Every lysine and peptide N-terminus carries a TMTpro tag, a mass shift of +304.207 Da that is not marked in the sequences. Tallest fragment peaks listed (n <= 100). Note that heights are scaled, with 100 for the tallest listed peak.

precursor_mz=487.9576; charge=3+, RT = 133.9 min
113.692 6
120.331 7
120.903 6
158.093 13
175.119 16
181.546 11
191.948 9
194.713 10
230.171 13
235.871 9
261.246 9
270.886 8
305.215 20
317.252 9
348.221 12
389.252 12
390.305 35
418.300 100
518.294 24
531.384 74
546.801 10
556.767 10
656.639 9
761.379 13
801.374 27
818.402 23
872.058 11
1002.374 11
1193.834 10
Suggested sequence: ILIGNEELTR 0.99
Mods: only the fixed ones
Matched intensity: 68%
Bond coverage: 7 of 9
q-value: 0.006
Protein: THO complex subunit 1 (Thoc1, Q8R3N6)
Stretches of unproven order: N5-E6, L8-T9
Peak assignments:
y1 +R	175.12
y3 +LT	389.25
y4 +E	518.29
y6 +NE	761.38
y7 +G	818.40
b1 +I	418.30
b2 +L	531.38
y1-NH3	158.09
y7-NH3	801.37
a1	390.31
cleaved tag	305.22

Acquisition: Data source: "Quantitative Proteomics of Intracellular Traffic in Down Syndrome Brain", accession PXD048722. Biological source: Mus musculus. The peptides result from digestion with trypsin. Instrument | Orbitrap Fusion.